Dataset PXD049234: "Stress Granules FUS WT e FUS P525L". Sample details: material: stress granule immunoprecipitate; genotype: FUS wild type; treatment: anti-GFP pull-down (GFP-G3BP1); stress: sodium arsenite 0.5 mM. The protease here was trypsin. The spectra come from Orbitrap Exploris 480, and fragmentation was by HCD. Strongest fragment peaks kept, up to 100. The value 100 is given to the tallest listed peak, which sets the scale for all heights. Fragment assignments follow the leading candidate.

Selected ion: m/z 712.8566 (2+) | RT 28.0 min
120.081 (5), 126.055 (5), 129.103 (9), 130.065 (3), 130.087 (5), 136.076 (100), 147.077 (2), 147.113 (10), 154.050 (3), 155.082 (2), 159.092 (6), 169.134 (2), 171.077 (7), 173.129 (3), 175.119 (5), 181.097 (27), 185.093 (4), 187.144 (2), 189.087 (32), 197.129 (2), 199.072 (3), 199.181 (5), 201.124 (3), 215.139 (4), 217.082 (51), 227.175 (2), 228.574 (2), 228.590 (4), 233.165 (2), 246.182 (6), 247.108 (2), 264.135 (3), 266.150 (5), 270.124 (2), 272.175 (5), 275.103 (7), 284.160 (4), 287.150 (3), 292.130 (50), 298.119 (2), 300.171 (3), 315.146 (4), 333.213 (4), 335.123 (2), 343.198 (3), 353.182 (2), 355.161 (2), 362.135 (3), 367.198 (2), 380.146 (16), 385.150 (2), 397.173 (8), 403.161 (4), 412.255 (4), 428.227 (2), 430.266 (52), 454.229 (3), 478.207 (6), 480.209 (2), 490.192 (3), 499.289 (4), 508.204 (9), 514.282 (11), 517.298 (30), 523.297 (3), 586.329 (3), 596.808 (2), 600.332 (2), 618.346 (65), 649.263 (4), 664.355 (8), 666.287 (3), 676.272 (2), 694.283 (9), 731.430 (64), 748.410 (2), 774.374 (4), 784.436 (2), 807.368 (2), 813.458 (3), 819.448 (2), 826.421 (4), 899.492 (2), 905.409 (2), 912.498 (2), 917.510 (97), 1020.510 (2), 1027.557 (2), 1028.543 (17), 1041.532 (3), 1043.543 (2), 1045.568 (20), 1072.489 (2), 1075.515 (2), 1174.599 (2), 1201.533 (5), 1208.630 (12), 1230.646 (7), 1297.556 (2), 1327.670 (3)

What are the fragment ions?
  147.113 y1 +K
  246.182 y2 +V
  333.213 y3 +S
  430.266 y4 +P
  517.298 y5 +S
  618.346 y6 +T
  731.430 y7 +I
  917.510 y8 +W
  1045.568 y9 +Q
  1208.630 y10 +Y
  217.082 b2 +SE
  380.146 b3 +Y
  508.204 b4 +Q
  694.283 b5 +W
  807.368 b6 +I
  129.103 y1-H2O
  130.087 y1-NH3
  412.255 y4-H2O
  499.289 y5-H2O
  600.332 y6-H2O
  899.492 y8-H2O
  1027.557 y9-H2O
  1028.543 y9-NH3
  514.282 y9-H2O++
  199.072 b2-H2O
  362.135 b3-H2O
  490.192 b4-H2O
  676.272 b5-H2O
  189.087 a2
  480.209 a4
  666.287 a5
  185.093 internal-SP
  187.144 internal-IT-CO
  197.129 internal-IT-H2O
  215.139 internal-IT
  264.135 internal-YQ-CO
  266.150 internal-PSV-H2O
  272.175 internal-WI-CO
  284.160 internal-PSV
  287.150 internal-QW-CO
  292.130 internal-YQ
  300.171 internal-WI
  315.146 internal-QW
  428.227 internal-QWI
  478.207 internal-YQW
  136.076 imm(Y)
  159.092 imm(W)

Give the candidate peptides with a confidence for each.
1. SEYQWITSPSVK	very high, 99%

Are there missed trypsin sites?
None.

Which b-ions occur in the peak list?
b2, b3, b4, b5 and b6.

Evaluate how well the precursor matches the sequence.
A theoretical m/z of 712.8564 puts the error at +0.2 ppm.

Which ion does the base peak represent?
Identity of m/z 136.076: imm(Y) - the immonium ion of tyrosine.